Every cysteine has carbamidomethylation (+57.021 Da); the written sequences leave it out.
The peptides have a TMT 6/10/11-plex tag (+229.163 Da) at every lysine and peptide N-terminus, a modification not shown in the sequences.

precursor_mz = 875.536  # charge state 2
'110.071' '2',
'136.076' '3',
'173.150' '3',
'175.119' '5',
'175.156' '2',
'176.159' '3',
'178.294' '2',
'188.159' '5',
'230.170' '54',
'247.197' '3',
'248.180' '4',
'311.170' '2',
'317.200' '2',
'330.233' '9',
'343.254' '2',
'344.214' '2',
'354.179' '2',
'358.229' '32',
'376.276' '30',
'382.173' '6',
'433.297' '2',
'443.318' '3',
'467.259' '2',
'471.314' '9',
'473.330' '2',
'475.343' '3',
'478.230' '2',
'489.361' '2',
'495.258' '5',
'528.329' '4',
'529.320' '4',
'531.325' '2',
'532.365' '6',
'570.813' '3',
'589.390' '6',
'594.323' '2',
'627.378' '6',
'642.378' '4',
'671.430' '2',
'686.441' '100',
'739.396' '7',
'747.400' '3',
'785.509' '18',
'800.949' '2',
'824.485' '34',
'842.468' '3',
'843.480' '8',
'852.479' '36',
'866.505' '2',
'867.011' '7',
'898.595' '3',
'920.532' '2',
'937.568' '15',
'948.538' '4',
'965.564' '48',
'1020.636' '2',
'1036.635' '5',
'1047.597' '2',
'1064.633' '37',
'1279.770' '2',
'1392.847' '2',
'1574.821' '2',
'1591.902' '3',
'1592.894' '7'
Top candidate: QIGD[Dehydrated]NLIVPGGVK (prob. 85%)
Share of listed intensity explained: 79% | Cleavages seen: 10 of 12 | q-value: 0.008 | Measured neutral mass: 1749.057 Da | Stretches of unproven order: G3-N5
Assignments:
'110.071' '2' <?>,
'136.076' '3' <?>,
'173.150' '3' <?>,
'175.119' '5' <?>,
'175.156' '2' <?>,
'176.159' '3' <?>,
'178.294' '2' <?>,
'188.159' '5' <?>,
'230.170' '54' <whole tag>,
'247.197' '3' <?>,
'248.180' '4' <?>,
'311.170' '2' <int. VPGG>,
'317.200' '2' <?>,
'330.233' '9' <a1>,
'343.254' '2' <?>,
'344.214' '2' <?>,
'354.179' '2' <?>,
'358.229' '32' <b1>,
'376.276' '30' <y1>,
'382.173' '6' <int. IGD[Dehydrated]N>,
'433.297' '2' <?>,
'443.318' '3' <a2>,
'467.259' '2' <?>,
'471.314' '9' <b2>,
'473.330' '2' <?>,
'475.343' '3' <y2>,
'478.230' '2' <?>,
'489.361' '2' <?>,
'495.258' '5' <?>,
'528.329' '4' <?>,
'529.320' '4' <?>,
'531.325' '2' <?>,
'532.365' '6' <y3>,
'570.813' '3' <?>,
'589.390' '6' <y4>,
'594.323' '2' <?>,
'627.378' '6' <?>,
'642.378' '4' <?>,
'671.430' '2' <?>,
'686.441' '100' <y5>,
'739.396' '7' <b5>,
'747.400' '3' <?>,
'785.509' '18' <y6>,
'800.949' '2' <?>,
'824.485' '34' <a6>,
'842.468' '3' <?>,
'843.480' '8' <?>,
'852.479' '36' <b6>,
'866.505' '2' <?>,
'867.011' '7' <?>,
'898.595' '3' <y7>,
'920.532' '2' <?>,
'937.568' '15' <a7>,
'948.538' '4' <b7-NH3>,
'965.564' '48' <b7>,
'1020.636' '2' <?>,
'1036.635' '5' <a8>,
'1047.597' '2' <b8-NH3>,
'1064.633' '37' <b8>,
'1279.770' '2' <y11>,
'1392.847' '2' <y12>,
'1574.821' '2' <?>,
'1591.902' '3' <?>,
'1592.894' '7' <?>

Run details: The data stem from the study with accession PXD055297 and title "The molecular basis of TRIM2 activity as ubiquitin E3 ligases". The study's record names Homo sapiens and Mus musculus. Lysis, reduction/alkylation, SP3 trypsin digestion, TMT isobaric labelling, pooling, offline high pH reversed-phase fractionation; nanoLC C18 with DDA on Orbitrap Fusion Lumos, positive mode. Recorded for this sample: method: TMT isobaric labelling, high pH reversed-phase fractionation, nanoLC-MS/MS DDA; fraction: fraction 3. The sample was digested using trypsin. Fragmented by HCD.